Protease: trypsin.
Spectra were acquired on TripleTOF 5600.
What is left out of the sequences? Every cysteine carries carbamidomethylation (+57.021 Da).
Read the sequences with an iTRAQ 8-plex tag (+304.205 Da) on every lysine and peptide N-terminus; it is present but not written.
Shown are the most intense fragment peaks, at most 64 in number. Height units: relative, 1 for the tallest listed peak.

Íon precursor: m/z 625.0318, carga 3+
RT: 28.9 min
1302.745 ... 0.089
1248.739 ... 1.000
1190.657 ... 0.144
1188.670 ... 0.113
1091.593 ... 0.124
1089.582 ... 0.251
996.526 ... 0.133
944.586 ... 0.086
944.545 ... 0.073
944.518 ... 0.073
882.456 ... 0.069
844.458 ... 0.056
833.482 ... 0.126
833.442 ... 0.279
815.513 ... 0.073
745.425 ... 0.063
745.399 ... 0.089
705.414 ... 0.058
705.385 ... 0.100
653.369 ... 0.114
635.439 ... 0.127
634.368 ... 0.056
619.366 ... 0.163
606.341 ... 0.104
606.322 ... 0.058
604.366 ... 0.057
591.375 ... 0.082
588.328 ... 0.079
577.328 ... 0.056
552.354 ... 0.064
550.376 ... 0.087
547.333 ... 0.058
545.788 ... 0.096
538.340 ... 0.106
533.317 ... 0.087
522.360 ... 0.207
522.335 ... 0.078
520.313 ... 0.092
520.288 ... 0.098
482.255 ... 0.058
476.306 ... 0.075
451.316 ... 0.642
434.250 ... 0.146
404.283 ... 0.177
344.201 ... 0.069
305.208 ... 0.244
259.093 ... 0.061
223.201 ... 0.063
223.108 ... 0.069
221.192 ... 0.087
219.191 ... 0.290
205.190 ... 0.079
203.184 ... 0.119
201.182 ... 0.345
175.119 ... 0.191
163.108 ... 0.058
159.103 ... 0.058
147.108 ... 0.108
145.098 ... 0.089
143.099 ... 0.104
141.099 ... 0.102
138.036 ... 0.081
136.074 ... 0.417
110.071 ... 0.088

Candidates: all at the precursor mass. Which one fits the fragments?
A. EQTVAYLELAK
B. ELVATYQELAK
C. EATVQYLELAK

C fits best. Matched ions (b and y): 6 for A, 5 for B and 8 for C.

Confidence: 0.99
Fragment matches: 136.074: imm(Y); 434.250: b1+; 451.316: y1+; 522.360: y2+; 588.328: b3-H2O+; 606.341: b3+; 619.366: parent-NH3+++; 635.439: y3+; 705.414: b4+; 833.482: b5+; 996.526: b6+; 1091.593: b7-H2O+